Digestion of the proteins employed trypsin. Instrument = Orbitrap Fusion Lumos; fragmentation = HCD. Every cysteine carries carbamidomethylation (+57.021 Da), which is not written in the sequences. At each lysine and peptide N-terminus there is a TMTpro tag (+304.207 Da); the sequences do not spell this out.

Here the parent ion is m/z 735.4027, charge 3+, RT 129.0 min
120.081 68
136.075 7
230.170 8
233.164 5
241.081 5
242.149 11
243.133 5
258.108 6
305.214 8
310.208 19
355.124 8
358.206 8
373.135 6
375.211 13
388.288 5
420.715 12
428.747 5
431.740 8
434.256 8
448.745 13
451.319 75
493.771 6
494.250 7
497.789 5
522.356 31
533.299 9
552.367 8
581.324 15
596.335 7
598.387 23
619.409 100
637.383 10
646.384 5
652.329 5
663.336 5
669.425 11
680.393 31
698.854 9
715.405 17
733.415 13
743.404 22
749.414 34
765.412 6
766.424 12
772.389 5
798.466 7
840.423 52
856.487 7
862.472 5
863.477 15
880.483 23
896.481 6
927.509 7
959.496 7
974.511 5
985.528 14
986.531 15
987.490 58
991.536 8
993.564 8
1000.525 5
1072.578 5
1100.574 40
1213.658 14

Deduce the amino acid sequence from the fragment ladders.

The precursor m/z of 735.4027 at charge 3+ translates to a neutral mass of 2203.186 Da.

y ladder (C-terminus first), start = water + proton (19.018):
y1 451.319: +432.301 = K(+304.21)
y2 522.356: +71.037 = A
y3 619.409: +97.053 = P
y5 863.477: +244.068 = a gap consistent with D + E
y6 991.536: +128.059 = Q
Difference between MH+ and the last y ion: 1212.66 = a stretch that the mass alone does not identify

b-ion ladder, read starting at the N-terminus, from a single proton (1.007):
b1 434.256: +433.249 = E with the terminal +304.21
b2 581.324: +147.068 = F
b3 680.393: +99.069 = V
b4 840.423: +160.030 = C(+57.02)
b5 987.490: +147.067 = F
b6 1100.574: +113.084 = L/I
b7 1213.658: +113.084 = L/I

That gives EFVCFLLQ[244.068]PAK; these steps do not settle the rest. Read L as L or I.

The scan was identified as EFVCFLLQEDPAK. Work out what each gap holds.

- ED: calculated 244.070, observed 244.068
Peptide mass: 2203.184 Da (calculated).

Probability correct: 99%
Assigned peaks: 120.08 immonium F | 242.15 int LQ | 258.11 int QE | 305.21 cleaved tag | 310.21 y3++ | 355.12 int QED-H2O | 373.14 int QED | 434.26 b1+ | 451.32 y1+ | 522.36 y2+ | 581.32 b2+ | 619.41 y3+ | 680.39 b3+ | 840.42 b4+ | 863.48 y5+ | 959.50 a5+ | 974.51 y6-NH3+ | 987.49 b5+ | 991.54 y6+ | 1072.58 a6+ | 1100.57 b6+ | 1213.66 b7+
Probably mixed in: GYAFIEFASFEDAK/3 at m/z 735.06, with 596.34 b3+ | 637.38 y3+ | 743.40 b4+ | 766.42 y4+ | 856.49 b5+ | 985.53 b6+ | 1000.53 y6+